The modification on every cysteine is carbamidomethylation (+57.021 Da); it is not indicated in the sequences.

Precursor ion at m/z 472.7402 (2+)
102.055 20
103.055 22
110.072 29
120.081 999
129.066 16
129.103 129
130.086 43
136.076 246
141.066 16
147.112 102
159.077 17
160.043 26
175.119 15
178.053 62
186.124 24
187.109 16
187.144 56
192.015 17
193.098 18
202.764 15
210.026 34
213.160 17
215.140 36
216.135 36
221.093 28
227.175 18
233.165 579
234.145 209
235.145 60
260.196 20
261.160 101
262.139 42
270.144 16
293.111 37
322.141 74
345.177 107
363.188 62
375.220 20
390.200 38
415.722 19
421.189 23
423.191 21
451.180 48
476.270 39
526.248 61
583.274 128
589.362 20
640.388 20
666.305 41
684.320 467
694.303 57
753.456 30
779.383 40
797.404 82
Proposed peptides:
1) FLTGYESK	confident, 99%
Modified residues: none
Molecular formula: C44H65N9O14
Explained intensity: 84%
Bonds covered: 7 of 7
Measured neutral mass: 943.466 Da
Order taken from the database: none
Labelled peaks:
102.055 20 E immonium
103.055 22 ?
110.072 29 ?
120.081 999 F immonium
129.066 16 ?
129.103 129 y(1)-H2O
130.086 43 y(1)-NH3
136.076 246 Y immonium
141.066 16 internal TG-H2O
147.112 102 y(1)
159.077 17 internal TG
160.043 26 ?
175.119 15 ?
178.053 62 ?
186.124 24 ?
187.109 16 ?
187.144 56 internal LT-CO
192.015 17 ?
193.098 18 internal GY-CO
202.764 15 ?
210.026 34 ?
213.160 17 ?
215.140 36 internal LT
216.135 36 y(2)-H2O
221.093 28 internal GY
227.175 18 ?
233.165 579 a(2)
234.145 209 y(2)
235.145 60 ?
260.196 20 ?
261.160 101 b(2)
262.139 42 ?
270.144 16 ?
293.111 37 internal YE
322.141 74 internal TGY
345.177 107 y(3)-H2O
363.188 62 y(3)
375.220 20 ?
390.200 38 y(7)-H2O++
415.722 19 ?
421.189 23 ?
423.191 21 ?
451.180 48 internal TGYE
476.270 39 ?
526.248 61 y(4)
583.274 128 y(5)
589.362 20 ?
640.388 20 ?
666.305 41 y(6)-H2O
684.320 467 y(6)
694.303 57 ?
753.456 30 ?
779.383 40 ?
797.404 82 y(7)

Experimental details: Proteolytic enzyme: trypsin. Spectra from Q Exactive, fragmentation method HCD.